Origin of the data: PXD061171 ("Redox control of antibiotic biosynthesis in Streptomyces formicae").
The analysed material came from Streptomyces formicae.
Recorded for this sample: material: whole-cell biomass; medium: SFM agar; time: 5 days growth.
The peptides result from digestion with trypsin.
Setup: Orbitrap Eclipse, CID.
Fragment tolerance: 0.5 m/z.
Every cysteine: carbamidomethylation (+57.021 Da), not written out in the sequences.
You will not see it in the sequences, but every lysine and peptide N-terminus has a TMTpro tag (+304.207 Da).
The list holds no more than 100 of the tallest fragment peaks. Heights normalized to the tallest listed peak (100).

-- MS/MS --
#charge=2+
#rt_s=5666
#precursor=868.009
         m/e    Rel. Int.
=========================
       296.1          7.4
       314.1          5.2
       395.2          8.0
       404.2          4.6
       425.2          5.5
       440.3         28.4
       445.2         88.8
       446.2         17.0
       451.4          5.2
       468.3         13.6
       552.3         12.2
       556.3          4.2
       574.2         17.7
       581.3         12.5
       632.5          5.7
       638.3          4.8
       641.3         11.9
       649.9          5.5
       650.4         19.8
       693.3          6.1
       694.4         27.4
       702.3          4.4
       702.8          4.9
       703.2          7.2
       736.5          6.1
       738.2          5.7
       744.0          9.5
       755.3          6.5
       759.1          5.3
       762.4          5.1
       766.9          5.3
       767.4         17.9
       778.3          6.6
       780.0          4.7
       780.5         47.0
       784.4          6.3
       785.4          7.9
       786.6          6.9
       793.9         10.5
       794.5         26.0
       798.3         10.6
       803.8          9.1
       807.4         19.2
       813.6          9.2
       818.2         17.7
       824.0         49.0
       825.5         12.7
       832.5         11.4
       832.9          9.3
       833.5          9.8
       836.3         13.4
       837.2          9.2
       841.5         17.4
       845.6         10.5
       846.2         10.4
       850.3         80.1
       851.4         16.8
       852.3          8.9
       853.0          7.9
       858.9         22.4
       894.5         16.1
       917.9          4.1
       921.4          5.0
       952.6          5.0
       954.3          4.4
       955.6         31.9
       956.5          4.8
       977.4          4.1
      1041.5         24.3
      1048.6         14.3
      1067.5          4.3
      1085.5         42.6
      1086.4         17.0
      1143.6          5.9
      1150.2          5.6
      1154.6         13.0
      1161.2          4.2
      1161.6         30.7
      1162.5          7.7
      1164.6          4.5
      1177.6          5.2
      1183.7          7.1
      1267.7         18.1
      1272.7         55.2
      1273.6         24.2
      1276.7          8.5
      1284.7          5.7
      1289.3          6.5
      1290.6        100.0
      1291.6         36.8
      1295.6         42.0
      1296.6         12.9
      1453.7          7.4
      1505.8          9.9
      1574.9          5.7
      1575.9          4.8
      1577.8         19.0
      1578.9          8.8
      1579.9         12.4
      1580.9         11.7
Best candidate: YLLFNPMTK - 99%
Theoretical neutral mass: 1734.0035 Da | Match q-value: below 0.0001 | Source protein: Acyl-CoA dehydrogenase (KY5_7969, A0A291QN75) | Location: 330-338 | Neutral mass: 1734.003 Da
Peak labels: 780.5 [y4], 955.6 [b5], 440.3 [a1], 694.4 [b3], 1041.5 [y6], 858.9 [precursor-H2O^2], 1267.7 [y8], 841.5 [b4], 894.5 [y5], 468.3 [b1], 1154.6 [y7], 581.3 [b2], 552.3 [y2], 1183.7 [b7], 1284.7 [b8], 451.4 [y1], 762.4 [y4-H2O], 956.5 [b5+i]